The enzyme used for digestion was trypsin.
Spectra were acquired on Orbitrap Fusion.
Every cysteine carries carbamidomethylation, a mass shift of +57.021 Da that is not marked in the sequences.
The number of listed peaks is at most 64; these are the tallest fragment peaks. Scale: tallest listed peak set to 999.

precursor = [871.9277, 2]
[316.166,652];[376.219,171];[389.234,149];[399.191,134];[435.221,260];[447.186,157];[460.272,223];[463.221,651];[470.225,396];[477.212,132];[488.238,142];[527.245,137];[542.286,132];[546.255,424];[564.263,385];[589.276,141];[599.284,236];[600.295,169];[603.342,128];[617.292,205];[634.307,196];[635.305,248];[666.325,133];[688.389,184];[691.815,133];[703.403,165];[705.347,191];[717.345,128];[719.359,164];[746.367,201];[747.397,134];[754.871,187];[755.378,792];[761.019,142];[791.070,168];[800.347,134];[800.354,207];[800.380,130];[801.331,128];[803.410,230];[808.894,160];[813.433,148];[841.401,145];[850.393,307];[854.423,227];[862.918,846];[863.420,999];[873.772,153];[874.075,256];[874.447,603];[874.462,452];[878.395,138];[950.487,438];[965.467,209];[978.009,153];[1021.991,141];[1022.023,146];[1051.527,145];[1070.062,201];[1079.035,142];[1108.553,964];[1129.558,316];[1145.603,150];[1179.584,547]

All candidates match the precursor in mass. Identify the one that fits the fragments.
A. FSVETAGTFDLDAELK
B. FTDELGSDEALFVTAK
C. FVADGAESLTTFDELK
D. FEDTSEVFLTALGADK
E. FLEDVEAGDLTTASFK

A: FSVETAGTFDLDAELK. Count the b and y ions that match: 13 for A, 0 for B, 1 for C, 0 for D and 0 for E.

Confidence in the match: 99%
Interpreted peaks: 863.420 = precursor-NH3++; 1108.553 = y10; 862.918 = precursor-H2O++; 316.166 = b3-H2O; 463.221 = b4; 1179.584 = y11; 950.487 = y8; 546.255 = b5-H2O; 564.263 = b5; 435.221 = a4; 635.305 = b6; 803.410 = y7; 460.272 = y4; 617.292 = b6-H2O; 746.367 = y14-NH3++; 705.347 = y13++; 754.871 = y14++; 688.389 = y6; 389.234 = y3; 1051.527 = y9